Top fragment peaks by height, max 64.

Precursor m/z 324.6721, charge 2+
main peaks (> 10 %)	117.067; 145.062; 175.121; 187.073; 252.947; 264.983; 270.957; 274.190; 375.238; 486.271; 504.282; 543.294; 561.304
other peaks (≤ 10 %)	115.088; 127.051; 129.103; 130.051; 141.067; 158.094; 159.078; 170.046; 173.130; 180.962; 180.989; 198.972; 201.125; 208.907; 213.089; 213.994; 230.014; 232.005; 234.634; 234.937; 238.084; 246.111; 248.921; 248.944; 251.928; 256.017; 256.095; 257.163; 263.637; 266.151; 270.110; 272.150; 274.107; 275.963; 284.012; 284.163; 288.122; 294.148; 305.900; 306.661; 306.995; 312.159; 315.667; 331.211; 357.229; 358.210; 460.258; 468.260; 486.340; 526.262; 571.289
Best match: SGETVR (high, 99%)
Mods: none | Elemental formula: C25H45N9O11 | Explained intensity: 73% | Precursor neutral mass: 647.330 Da | Order not shown by the fragments: none
Fragment ions: 117.07 [a2], 127.05 [b2-18], 145.06 [b2], 158.09 [y1-17], 159.08 [int. GE-28], 173.13 [int. TV-28], 175.12 [y1], 187.07 [int. GE], 201.13 [int. TV], 246.11 [a3], 256.10 [b3-18], 257.16 [y2-17], 270.11 [int. GET-18], 272.15 [y5-18^2], 274.11 [b3], 274.19 [y2], 288.12 [int. GET], 315.67 [precursor-18^2], 357.23 [y3-18], 358.21 [y3-17], 375.24 [y3], 486.27 [y4-18], 504.28 [y4], 543.29 [y5-18], 561.30 [y5]

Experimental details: Species sampled: Homo sapiens. Proteins were digested with trypsin. Fragmentation was done with HCD.